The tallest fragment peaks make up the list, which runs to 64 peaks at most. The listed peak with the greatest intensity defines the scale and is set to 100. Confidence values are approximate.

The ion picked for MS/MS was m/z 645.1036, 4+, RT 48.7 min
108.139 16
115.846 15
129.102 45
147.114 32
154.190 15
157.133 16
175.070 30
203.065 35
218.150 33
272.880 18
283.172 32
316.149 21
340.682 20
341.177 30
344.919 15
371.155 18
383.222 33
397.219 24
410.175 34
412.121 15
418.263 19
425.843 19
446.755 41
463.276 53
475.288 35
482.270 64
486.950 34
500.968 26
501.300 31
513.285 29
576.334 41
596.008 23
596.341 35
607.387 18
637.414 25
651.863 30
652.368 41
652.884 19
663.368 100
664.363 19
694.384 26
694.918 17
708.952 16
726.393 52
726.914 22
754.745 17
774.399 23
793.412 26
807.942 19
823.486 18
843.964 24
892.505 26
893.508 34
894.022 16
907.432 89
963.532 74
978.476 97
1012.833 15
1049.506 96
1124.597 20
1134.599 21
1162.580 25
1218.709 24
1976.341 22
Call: SDIAHRIVAPGKGILAADESTGSIAK - almost certain
Calculated monoisotopic mass: 2576.3922 Da | Precursor error: -2.7 ppm | Matched intensity: 58% | Organism: Homo sapiens | Neutral mass: 2576.385 Da | Order not shown by the fragments: S1-D2, A4-R6, P10-G13, S23-I24
Peak annotations: 663.368 [y7] | 978.476 [y10] | 1049.506 [y11] | 907.432 [y9] | 963.532 [b9] | 482.270 [b9²⁺] | 129.102 [y1-H2O] | 576.334 [y6] | 446.755 [b8²⁺] | 652.368 [b13²⁺+i] | 203.065 [b2] | 475.288 [y5] | 596.341 [b18³⁺+i] | 893.508 [b18²⁺] | 218.150 [y2] | 147.114 [y1] | 175.070 [a2] | 651.863 [b13²⁺] | 892.505 [b8] | 1162.580 [y12] | 397.219 [b7²⁺] | 596.008 [b18³⁺] | 774.399 [y8-H2O] | 316.149 [b3] | 340.682 [b6²⁺] | 807.942 [y17²⁺] | 418.263 [y4] | 754.745 [y23³⁺]

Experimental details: Derived from Homo sapiens. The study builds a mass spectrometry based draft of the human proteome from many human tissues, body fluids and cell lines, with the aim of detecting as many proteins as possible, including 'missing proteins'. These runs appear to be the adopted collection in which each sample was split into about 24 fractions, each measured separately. Method used for fragmentation: HCD.